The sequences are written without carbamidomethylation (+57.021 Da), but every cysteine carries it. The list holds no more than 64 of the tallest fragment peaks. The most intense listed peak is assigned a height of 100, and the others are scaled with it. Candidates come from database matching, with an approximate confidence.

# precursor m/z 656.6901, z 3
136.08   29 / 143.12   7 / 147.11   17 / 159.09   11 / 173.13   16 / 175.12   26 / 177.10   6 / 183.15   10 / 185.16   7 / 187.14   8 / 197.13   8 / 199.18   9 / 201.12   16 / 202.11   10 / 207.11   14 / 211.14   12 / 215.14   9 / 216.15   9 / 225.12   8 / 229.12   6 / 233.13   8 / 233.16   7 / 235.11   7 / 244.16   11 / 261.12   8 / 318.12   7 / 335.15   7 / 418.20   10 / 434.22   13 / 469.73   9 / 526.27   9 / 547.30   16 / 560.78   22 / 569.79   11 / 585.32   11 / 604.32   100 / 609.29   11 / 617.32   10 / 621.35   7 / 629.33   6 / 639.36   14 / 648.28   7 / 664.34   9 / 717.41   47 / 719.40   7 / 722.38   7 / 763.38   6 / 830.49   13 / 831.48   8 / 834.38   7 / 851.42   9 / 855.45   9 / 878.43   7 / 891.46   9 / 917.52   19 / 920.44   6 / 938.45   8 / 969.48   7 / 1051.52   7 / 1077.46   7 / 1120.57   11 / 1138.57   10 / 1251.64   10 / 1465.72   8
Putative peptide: KEDHVLESLSLLGLVCR
Posterior probability: 0.99
Share of listed intensity explained: 53%
Cleavages seen: 12 of 16
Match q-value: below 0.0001
Protein match: Interferon induced protein with tetratricopeptide repeats 1B like 2 (Ifit1bl2, Q3U687)
Location: 424-440
Taxon: Mus musculus
Order not shown by the fragments: K1-V5
Matched peaks: int. SL-CO = 173.13 | y1 = 175.12 | int. SL = 201.12 | y2-NH3 = 318.12 | y2 = 335.15 | y3 = 434.22 | b8++ = 469.73 | b9++ = 526.27 | y4 = 547.30 | b10-H2O++ = 560.78 | b10++ = 569.79 | y5 = 604.32 | b5 = 609.29 | b11-H2O++ = 617.32 | y6 = 717.41 | b6 = 722.38 | y7 = 830.49 | b7 = 851.42 | y8 = 917.52 | b8-H2O = 920.44 | b8 = 938.45 | b10-H2O = 1120.57 | b10 = 1138.57 | b11 = 1251.64

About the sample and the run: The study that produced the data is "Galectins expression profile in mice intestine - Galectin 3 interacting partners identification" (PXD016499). The sample is from Mus musculus. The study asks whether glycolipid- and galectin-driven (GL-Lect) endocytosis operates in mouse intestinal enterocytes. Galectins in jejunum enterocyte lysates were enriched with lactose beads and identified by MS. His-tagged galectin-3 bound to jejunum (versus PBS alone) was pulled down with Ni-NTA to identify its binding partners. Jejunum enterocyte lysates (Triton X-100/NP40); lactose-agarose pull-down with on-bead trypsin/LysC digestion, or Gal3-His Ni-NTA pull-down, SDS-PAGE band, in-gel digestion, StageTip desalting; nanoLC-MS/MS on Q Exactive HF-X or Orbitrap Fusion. The sample: strain: C57BL/6; material: jejunum enterocytes. Protease for the digest: trypsin. Acquired with HCD fragmentation.